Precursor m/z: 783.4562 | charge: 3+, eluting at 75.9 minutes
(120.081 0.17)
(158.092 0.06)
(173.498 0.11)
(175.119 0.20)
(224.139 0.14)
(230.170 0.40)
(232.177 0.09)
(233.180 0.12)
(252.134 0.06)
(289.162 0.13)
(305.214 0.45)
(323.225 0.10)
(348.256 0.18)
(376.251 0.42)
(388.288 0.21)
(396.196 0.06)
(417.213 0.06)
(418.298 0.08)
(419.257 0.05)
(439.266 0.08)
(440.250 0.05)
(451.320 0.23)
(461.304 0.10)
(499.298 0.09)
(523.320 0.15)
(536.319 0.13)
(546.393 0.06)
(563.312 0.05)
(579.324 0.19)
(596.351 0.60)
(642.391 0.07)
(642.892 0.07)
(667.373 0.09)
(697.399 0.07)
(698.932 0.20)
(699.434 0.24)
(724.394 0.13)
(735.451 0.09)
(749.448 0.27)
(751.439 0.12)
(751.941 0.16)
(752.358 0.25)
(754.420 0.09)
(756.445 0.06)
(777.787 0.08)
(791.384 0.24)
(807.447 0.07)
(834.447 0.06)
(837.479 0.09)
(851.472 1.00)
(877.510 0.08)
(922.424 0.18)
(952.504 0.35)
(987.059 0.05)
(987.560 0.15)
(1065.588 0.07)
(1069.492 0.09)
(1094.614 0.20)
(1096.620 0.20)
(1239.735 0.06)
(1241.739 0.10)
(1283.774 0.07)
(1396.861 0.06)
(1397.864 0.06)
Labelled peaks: {"y1 +R": 175.119, "y3 +GG": 289.162, "y5 +PI": 499.298, "y6 +P": 596.351, "y7 +T": 697.399, "y8 +G": 754.420, "y9 +P": 851.472, "y10 +K[+304.2071]": 1283.774, "y10^2": 642.391, "y11 +I": 1396.861, "y11^2": 698.932, "y12^2 +D": 756.445, "y17^2": 987.059, "b1 +[+304.2071]-A": 376.251, "b2 +F": 523.320, "b4 +GS": 667.373, "b5 +G": 724.394, "b6 +I": 837.479, "b7 +D": 952.504, "b8 +I": 1065.588, "b9^2 +K[+304.2071]": 749.448, "y1-NH3": 158.092, "y6-NH3": 579.324, "y9-NH3": 834.447, "a1": 348.256, "p-NH3^3": 777.787, "internal IK[+304.2071]": 546.393, "imm. F": 120.081, "intact tag": 305.214, "y10^2 isotope": 642.892, "y11^2 isotope": 699.434, "y11 isotope": 1397.864}
Top candidate: [+304.2071]-AFGSGIDIK[+304.2071]PGTPPIGGR
P(correct): 0.99
Competing matches: n/a
Mods: a TMTpro tag on the N-terminus and a TMTpro tag on K9; Calculated monoisotopic mass: 2347.3509 Da; Precursor error: -1.8 ppm; Share of listed intensity explained: 59%; Backbone bonds with an ion: 14 of 17; Source protein: Proline-rich coiled-coil 2C (Prrc2c, A0ABK0LXS5); Protein positions: 2631-2648; Neutral mass: 2347.347 Da; Order taken from the database: G3-S4, P14-I15

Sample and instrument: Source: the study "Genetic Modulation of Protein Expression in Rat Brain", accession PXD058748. Sampled organism(s): Rattus norvegicus. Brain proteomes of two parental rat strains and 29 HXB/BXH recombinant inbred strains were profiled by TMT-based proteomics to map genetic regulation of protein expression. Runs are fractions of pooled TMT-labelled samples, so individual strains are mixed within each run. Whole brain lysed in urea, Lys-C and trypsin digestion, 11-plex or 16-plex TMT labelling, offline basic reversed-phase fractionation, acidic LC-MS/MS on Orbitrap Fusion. Sample details: material: whole brain. The proteins underwent trypsin digestion. The mass spectrometer used was Orbitrap Fusion, with HCD as the fragmentation method.